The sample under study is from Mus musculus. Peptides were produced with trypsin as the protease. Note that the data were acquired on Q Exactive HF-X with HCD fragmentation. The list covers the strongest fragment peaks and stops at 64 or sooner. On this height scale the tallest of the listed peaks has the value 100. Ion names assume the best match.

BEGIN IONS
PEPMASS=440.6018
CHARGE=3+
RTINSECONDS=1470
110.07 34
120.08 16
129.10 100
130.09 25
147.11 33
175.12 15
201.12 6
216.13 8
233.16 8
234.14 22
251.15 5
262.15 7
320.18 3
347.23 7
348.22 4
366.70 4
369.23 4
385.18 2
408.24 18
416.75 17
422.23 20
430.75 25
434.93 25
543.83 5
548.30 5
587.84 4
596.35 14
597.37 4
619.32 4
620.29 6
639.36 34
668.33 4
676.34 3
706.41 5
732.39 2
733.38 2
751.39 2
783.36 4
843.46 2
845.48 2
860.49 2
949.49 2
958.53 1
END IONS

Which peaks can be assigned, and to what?
mz,ion
110.07,imm(H)
129.10,y1-18
130.09,y1-17
147.11,y1
201.12,LS internal
216.13,y2-18
234.14,y2
251.15,LH internal
347.23,y3
422.23,b7-17(2+)
430.75,b7(2+)
434.93,p-17(3+)
543.83,b9(2+)
587.84,y10-17(2+)
596.35,y10(2+)
597.37,y5
706.41,b6-17
843.46,b7-17
860.49,b7

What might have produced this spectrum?
KNRPNLHILSK, 0.99

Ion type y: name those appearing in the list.
y1, y2, y3, y5 and y10.

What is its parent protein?
Microprocessor complex subunit DGCR8 (Dgcr8, Q9EQM6), residues 724 to 734; the same sequence is also encoded elsewhere (other genes: 1).